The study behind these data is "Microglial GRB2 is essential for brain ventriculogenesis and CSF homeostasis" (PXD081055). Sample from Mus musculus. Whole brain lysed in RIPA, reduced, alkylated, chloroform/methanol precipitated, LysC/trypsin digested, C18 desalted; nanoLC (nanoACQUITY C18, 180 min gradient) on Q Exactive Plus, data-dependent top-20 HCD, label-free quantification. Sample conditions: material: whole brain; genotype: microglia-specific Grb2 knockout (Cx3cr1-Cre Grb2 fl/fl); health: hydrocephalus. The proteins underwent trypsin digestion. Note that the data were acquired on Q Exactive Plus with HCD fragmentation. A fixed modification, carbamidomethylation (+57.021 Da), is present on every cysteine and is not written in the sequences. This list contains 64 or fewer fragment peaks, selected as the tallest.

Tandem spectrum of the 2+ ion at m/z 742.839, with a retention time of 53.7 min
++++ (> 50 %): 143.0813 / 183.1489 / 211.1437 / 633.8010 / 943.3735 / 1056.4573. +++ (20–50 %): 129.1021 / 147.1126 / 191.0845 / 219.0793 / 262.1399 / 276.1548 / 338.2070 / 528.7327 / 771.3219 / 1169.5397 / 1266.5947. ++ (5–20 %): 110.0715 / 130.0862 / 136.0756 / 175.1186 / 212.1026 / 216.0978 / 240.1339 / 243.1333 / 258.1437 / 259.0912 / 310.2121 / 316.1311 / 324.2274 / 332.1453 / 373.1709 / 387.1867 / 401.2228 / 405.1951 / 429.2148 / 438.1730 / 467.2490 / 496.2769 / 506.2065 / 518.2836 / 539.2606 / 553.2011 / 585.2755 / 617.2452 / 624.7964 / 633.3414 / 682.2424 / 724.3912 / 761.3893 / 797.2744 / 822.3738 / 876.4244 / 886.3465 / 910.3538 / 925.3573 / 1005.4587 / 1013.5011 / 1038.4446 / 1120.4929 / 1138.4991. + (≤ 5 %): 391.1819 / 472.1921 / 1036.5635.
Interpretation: SMPLIGDHQDEDK
ID confidence: firm
Mods: none; Formula: C61H97N17O24S; Matched intensity: 72%; Bonds covered: 10 of 12; Protein match: Synapsin-1 (Syn1, O88935); Location: 391-403
Fragment assignments: 110.0715 (imm. H); 129.1021 (y1-H2O+); 130.0862 (y1-NH3+); 147.1126 (y1+); 183.1489 (internal PL-CO); 191.0845 (a2+); 211.1437 (internal PL); 219.0793 (b2+); 262.1399 (y2+); 316.1311 (b3+); 324.2274 (internal PLI); 373.1709 (y3-H2O+); 391.1819 (y3+); 401.2228 (a4+); 429.2148 (b4+); 438.1730 (internal GDHQ); 472.1921 (y8++); 496.2769 (internal PLIGD); 506.2065 (y4+); 528.7327 (y9++); 585.2755 (y10++); 617.2452 (y5-NH3+); 624.7964 (y11-H2O++); 633.8010 (y11++); 771.3219 (y6+); 886.3465 (y7+); 925.3573 (y8-H2O+); 943.3735 (y8+); 1038.4446 (y9-H2O+); 1056.4573 (y9+); 1169.5397 (y10+); 1266.5947 (y11+)